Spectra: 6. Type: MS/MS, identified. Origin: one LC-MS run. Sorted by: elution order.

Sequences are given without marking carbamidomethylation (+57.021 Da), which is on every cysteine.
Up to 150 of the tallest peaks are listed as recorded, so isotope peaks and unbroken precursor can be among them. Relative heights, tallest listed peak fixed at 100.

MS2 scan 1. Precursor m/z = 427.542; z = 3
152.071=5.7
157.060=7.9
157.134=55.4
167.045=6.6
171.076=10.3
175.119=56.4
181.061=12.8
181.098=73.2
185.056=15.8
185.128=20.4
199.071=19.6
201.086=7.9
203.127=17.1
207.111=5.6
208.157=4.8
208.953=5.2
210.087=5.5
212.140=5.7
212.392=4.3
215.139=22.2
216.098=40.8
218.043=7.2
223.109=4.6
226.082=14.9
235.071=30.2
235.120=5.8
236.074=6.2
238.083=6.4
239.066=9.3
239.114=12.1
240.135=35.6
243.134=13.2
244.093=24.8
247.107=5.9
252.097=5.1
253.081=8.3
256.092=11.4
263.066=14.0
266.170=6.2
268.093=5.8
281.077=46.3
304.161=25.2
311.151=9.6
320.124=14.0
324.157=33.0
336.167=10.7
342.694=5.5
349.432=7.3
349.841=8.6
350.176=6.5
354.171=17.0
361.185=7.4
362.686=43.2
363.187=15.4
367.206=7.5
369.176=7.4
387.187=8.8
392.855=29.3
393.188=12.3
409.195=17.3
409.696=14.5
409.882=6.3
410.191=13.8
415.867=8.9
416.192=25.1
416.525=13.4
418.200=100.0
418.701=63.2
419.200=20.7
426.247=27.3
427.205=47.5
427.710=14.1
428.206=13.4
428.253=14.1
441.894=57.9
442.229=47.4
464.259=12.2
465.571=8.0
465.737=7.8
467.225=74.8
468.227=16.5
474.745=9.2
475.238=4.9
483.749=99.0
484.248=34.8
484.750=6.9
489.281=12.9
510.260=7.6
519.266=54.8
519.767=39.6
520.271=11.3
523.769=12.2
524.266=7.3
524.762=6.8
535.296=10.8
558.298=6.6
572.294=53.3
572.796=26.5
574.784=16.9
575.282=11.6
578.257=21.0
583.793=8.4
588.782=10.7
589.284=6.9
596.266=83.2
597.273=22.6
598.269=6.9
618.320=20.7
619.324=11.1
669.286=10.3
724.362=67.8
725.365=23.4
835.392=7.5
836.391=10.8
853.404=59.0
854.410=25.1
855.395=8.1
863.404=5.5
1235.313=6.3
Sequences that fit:
* NEALEKEYER (99%)
Elemental formula: C54H85N15O21; Cleavages seen: 9 of 9; Measured neutral mass: 1279.604 Da; Stretches of unproven order: none
Fragment assignments: 175.119 -> y1, 304.161 -> y2, 467.225 -> y3, 596.266 -> y4, 724.362 -> y5, 362.686 -> y5++, 853.404 -> y6, 483.749 -> y7++, 519.266 -> y8++, 583.793 -> y9++, 244.093 -> b2, 578.257 -> y4-H2O, 354.171 -> y5-NH3++, 835.392 -> y6-H2O, 418.200 -> y6-H2O++, 474.745 -> y7-H2O++, 475.238 -> y7-NH3++, 510.260 -> y8-H2O++, 574.784 -> y9-H2O++, 226.082 -> b2-H2O, 216.098 -> a2, 157.134 -> int. AL-CO, 185.128 -> int. AL, 201.086 -> int. EA, 215.139 -> int. LE-CO, 243.134 -> int. LE, 369.176 -> int. EKE-H2O, 387.187 -> int. EKE, 363.187 -> y5++ M+1, 418.701 -> y6-H2O++ M+1, 419.200 -> y6-H2O++ M+2, 468.227 -> y3 M+1, 484.248 -> y7++ M+1, 484.750 -> y7++ M+2, 519.767 -> y8++ M+1, 520.271 -> y8++ M+2, 575.282 -> y9-H2O++ M+1, 597.273 -> y4 M+1, 725.365 -> y5 M+1, 854.410 -> y6 M+1

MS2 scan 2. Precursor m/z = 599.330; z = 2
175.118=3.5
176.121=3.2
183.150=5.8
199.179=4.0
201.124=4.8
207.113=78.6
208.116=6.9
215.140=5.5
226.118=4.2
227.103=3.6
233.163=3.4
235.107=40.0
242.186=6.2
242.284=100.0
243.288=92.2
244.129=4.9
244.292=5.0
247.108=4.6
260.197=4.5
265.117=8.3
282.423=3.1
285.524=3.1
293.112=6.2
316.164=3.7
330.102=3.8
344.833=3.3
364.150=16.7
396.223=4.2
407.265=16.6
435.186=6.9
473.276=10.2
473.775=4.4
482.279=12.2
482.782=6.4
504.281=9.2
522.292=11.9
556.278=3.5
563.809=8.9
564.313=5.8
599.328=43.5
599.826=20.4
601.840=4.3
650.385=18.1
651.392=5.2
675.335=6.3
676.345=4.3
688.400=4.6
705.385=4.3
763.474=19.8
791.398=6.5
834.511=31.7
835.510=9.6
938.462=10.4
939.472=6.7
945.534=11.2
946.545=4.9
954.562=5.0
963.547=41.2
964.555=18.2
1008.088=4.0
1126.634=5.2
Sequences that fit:
* AYEALKDFIK (99%)
Elemental formula: C57H88N12O16; Cleavages seen: 8 of 9; Measured neutral mass: 1196.645 Da; Stretches of unproven order: I9-K10
Fragment assignments: 260.197 -> y2, 407.265 -> y3, 522.292 -> y4, 650.385 -> y5, 763.474 -> y6, 834.511 -> y7, 963.547 -> y8, 482.279 -> y8++, 563.809 -> y9++, 235.107 -> b2, 364.150 -> b3, 435.186 -> b4, 791.398 -> b7, 938.462 -> b8, 242.186 -> y2-H2O, 504.281 -> y4-H2O, 945.534 -> y8-H2O, 473.276 -> y8-H2O++, 207.113 -> a2, 599.328 -> precursor++, 244.129 -> int. KD, 265.117 -> int. YE-CO, 293.112 -> int. YE, 208.116 -> a2 M+1, 473.775 -> y8-H2O++ M+1, 482.782 -> y8++ M+1, 564.313 -> y9++ M+1, 599.826 -> precursor++ M+1, 651.392 -> y5 M+1, 835.510 -> y7 M+1, 939.472 -> b8 M+1, 946.545 -> y8-H2O M+1, 964.555 -> y8 M+1

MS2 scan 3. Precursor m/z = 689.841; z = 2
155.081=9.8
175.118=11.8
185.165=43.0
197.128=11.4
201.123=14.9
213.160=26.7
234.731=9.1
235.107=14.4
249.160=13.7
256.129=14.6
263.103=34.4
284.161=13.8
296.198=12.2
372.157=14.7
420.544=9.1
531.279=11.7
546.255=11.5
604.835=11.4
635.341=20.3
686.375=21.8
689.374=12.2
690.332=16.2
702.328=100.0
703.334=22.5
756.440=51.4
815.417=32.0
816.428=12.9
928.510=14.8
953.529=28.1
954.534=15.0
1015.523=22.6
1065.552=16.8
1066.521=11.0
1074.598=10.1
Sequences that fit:
* FDTSLLPEEEAK (90%)
Elemental formula: C61H95N13O23; Cleavages seen: 5 of 11; Measured neutral mass: 1377.667 Da; Stretches of unproven order: F1-D2, P7-K12
Fragment assignments: 702.328 -> y6, 815.417 -> y7, 928.510 -> y8, 1015.523 -> y9, 263.103 -> b2, 201.123 -> y2-NH3, 546.255 -> b5-H2O, 235.107 -> a2, 703.334 -> y6 M+1

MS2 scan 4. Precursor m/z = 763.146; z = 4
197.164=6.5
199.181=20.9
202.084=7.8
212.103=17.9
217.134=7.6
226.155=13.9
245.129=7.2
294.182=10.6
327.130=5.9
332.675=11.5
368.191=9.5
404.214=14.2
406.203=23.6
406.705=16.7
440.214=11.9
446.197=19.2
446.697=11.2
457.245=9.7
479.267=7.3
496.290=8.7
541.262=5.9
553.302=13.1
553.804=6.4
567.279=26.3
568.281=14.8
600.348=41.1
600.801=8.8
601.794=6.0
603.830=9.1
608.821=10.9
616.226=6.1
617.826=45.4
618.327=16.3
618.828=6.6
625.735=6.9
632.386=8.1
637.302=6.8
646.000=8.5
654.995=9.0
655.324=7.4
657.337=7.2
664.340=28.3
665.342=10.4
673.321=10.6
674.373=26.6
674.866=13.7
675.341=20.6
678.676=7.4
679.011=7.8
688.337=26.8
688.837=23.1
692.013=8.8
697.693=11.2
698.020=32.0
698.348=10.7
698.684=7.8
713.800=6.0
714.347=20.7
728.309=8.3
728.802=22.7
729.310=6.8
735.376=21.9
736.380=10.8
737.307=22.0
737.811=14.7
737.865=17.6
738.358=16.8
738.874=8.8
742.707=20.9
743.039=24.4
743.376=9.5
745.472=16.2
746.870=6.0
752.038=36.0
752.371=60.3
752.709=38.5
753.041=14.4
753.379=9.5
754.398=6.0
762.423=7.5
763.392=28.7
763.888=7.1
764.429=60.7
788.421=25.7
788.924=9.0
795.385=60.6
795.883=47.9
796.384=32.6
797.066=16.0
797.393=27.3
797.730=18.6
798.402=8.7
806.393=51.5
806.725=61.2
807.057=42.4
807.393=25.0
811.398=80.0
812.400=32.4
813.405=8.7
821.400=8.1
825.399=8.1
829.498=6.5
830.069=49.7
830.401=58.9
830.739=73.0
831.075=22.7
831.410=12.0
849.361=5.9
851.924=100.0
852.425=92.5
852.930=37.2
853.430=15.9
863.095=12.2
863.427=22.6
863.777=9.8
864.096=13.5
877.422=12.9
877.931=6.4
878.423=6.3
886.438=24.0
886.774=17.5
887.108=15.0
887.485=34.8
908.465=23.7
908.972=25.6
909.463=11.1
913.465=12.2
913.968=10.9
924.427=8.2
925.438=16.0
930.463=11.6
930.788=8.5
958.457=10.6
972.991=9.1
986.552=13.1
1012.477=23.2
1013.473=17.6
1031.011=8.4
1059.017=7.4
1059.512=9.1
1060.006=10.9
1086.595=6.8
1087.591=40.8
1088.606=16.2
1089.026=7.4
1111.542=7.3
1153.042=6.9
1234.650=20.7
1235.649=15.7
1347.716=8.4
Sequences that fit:
* KPHVGILSTGDEILDVCEEQTKPSQIR (99%)
Elemental formula: C130H217N37O45S; Cleavages seen: 14 of 26; Measured neutral mass: 3048.555 Da; Stretches of unproven order: K1-P2, H3-V4, G5-I6, S8-T9, G10-D11, C17-E18, E19-Q20, T21-K22, P23-R27
Fragment assignments: 600.348 -> y5, 829.498 -> y7, 1086.595 -> y9, 688.337 -> y11++, 737.865 -> y12++, 795.385 -> y13++, 851.924 -> y14++, 908.465 -> y15++, 972.991 -> y16++, 1059.017 -> y18++, 1153.042 -> y20++, 863.427 -> y23+++, 226.155 -> b2, 632.386 -> b6, 745.472 -> b7, 553.302 -> b11++, 1234.650 -> b12, 617.826 -> b12++, 1347.716 -> b13, 674.373 -> b13++, 788.421 -> b15++, 1087.591 -> b11-H2O, 608.821 -> b12-H2O++, 553.804 -> b11++ M+1, 618.327 -> b12++ M+1, 618.828 -> b12++ M+2, 688.837 -> y11++ M+1, 788.924 -> b15++ M+1, 795.883 -> y13++ M+1, 796.384 -> y13++ M+2, 852.425 -> y14++ M+1, 852.930 -> y14++ M+2, 853.430 -> y14++ M+3, 908.972 -> y15++ M+1, 1059.512 -> y18++ M+1, 1060.006 -> y18++ M+2, 1235.649 -> b12 M+1

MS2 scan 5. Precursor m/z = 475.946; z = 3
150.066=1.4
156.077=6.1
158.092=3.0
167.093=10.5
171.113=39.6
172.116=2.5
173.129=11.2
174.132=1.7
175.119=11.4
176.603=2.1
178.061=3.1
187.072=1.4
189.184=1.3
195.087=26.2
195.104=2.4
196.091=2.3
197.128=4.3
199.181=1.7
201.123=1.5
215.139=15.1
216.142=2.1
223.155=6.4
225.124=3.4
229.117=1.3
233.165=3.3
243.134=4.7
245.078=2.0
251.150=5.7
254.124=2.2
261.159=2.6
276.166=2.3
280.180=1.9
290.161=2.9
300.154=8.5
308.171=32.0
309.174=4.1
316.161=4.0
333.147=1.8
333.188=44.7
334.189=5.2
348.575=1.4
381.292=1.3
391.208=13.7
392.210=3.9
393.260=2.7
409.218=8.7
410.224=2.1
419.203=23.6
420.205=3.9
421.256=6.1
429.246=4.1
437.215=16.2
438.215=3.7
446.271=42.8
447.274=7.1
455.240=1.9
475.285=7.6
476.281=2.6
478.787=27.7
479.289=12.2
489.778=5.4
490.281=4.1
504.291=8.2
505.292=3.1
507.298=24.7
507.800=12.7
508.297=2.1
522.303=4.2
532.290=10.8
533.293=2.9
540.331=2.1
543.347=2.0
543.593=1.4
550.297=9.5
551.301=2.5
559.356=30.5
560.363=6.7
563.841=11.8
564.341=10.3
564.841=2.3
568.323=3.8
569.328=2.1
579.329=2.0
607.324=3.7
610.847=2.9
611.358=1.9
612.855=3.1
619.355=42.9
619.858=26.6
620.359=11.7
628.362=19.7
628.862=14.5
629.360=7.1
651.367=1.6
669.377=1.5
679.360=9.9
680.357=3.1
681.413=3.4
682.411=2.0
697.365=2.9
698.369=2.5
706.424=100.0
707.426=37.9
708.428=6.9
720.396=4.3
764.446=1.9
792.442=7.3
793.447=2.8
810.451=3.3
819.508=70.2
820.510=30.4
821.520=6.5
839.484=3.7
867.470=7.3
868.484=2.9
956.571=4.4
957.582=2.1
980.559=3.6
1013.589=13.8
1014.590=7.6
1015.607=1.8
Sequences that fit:
* GLELGHIFLLGTR (90%)
* GLEIGHIFLLGTR (10%)
These differ only by I and L, which have the same mass.
Elemental formula: C66H108N18O17; Cleavages seen: 11 of 12; Measured neutral mass: 1424.816 Da; Stretches of unproven order: G1-L2
Fragment assignments (best match): 175.119 -> y1, 276.166 -> y2, 333.188 -> y3, 446.271 -> y4, 559.356 -> y5, 280.180 -> y5++, 706.424 -> y6, 819.508 -> y7, 956.571 -> y8, 478.787 -> y8++, 1013.589 -> y9, 507.298 -> y9++, 563.841 -> y10++, 628.362 -> y11++, 171.113 -> b2, 300.154 -> b3, 607.324 -> b6, 867.470 -> b8, 980.559 -> b9, 158.092 -> y1-NH3, 316.161 -> y3-NH3, 429.246 -> y4-NH3, 619.355 -> y11-H2O++, 579.329 -> a6, 167.093 -> int. GH-CO, 195.087 -> int. GH, 215.139 -> int. LE-CO, 223.155 -> int. HI-CO, 225.124 -> int. LE-H2O, 233.165 -> int. IF-CO, 243.134 -> int. LE, 251.150 -> int. HI, 261.159 -> int. IF, 308.171 -> int. LGH, 421.256 -> int. LGHI, 437.215 -> int. ELGH, 455.240 -> int. GHIF, 172.116 -> b2 M+1, 196.091 -> int. GH M+1, 216.142 -> int. LE-CO M+1, 309.174 -> int. LGH M+1, 334.189 -> y3 M+1, 438.215 -> int. ELGH M+1, 447.274 -> y4 M+1, 479.289 -> y8++ M+1, 507.800 -> y9++ M+1, 508.297 -> y9++ M+2, 560.363 -> y5 M+1, 564.341 -> y10++ M+1, 564.841 -> y10++ M+2, 619.858 -> y11-H2O++ M+1, 620.359 -> y11-H2O++ M+2, 628.862 -> y11++ M+1, 629.360 -> y11++ M+2, 707.426 -> y6 M+1, 708.428 -> y6 M+2, 820.510 -> y7 M+1, 821.520 -> y7 M+2, 957.582 -> y8 M+1, 1014.590 -> y9 M+1

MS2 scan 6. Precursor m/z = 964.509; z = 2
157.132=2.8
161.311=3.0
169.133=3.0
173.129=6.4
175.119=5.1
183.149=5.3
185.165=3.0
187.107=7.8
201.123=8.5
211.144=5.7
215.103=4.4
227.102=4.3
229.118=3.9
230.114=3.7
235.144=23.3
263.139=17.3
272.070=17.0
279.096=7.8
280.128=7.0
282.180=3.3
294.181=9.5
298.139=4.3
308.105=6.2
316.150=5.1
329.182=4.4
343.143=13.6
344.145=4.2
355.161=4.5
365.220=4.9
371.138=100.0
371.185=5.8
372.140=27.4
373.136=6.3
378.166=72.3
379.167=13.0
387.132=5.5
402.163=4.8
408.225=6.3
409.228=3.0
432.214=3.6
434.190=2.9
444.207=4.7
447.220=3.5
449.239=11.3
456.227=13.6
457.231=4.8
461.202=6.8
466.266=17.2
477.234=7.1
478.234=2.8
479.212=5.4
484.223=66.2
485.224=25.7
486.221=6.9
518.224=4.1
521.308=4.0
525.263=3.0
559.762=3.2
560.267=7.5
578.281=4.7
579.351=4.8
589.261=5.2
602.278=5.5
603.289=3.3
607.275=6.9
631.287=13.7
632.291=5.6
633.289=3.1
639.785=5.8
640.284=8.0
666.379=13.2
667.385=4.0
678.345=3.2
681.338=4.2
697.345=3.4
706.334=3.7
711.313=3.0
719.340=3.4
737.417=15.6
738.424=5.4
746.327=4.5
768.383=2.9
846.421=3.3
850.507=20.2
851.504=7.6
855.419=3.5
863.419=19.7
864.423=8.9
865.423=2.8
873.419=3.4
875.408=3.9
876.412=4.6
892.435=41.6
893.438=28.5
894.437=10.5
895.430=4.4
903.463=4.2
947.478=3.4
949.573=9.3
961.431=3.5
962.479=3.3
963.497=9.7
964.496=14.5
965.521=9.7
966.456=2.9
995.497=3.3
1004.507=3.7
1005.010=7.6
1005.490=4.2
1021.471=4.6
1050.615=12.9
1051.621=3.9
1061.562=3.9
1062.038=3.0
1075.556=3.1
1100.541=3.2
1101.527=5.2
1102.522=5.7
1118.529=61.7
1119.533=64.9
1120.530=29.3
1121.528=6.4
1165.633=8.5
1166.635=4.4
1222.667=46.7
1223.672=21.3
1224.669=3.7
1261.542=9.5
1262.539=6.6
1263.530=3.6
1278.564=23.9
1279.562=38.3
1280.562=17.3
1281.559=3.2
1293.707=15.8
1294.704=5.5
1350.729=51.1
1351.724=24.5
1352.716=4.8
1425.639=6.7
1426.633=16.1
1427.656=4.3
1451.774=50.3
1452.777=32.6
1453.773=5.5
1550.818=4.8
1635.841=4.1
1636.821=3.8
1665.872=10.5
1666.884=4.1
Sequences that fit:
* VYDVTGAGDTVIASITAFK (90%)
Elemental formula: C87H138N20O29; Cleavages seen: 16 of 18; Measured neutral mass: 1927.003 Da; Stretches of unproven order: V1-Y2, F18-K19
Fragment assignments: 294.181 -> y2, 365.220 -> y3, 466.266 -> y4, 579.351 -> y5, 666.379 -> y6, 737.417 -> y7, 850.507 -> y8, 949.573 -> y9, 1050.615 -> y10, 1165.633 -> y11, 1222.667 -> y12, 1293.707 -> y13, 1350.729 -> y14, 1451.774 -> y15, 1665.872 -> y17, 263.139 -> b2, 378.166 -> b3, 477.234 -> b4, 578.281 -> b5, 706.334 -> b7, 449.239 -> y4-NH3, 560.267 -> b5-H2O, 961.431 -> b10-H2O, 235.144 -> a2, 678.345 -> a7, 230.114 -> int. TGA, 298.139 -> int. DVT-H2O, 316.150 -> int. DVT, 329.182 -> int. VTGA, 479.212 -> int. YDVT, 379.167 -> b3 M+1, 478.234 -> b4 M+1, 667.385 -> y6 M+1, 738.424 -> y7 M+1, 851.504 -> y8 M+1, 1051.621 -> y10 M+1, 1166.635 -> y11 M+1, 1223.672 -> y12 M+1, 1224.669 -> y12 M+2, 1294.704 -> y13 M+1, 1351.724 -> y14 M+1, 1352.716 -> y14 M+2, 1452.777 -> y15 M+1, 1453.773 -> y15 M+2, 1666.884 -> y17 M+1

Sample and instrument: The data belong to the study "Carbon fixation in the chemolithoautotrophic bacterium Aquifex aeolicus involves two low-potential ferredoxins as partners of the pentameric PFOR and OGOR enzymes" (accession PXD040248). Taxonomy: Aquifex aeolicus. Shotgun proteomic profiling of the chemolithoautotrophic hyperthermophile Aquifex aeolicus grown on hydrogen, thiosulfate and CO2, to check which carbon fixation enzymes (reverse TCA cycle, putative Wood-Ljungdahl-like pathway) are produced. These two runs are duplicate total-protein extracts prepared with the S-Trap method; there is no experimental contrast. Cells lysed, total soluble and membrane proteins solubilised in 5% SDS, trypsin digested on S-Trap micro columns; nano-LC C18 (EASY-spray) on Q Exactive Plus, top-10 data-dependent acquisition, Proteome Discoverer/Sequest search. Sample conditions: strain: VF5; material: cells; medium: SME mineral medium with H2/CO2 and thiosulfate; time: late exponential phase; extract: soluble fraction. Enzyme: trypsin. The experiment used HCD for fragmentation.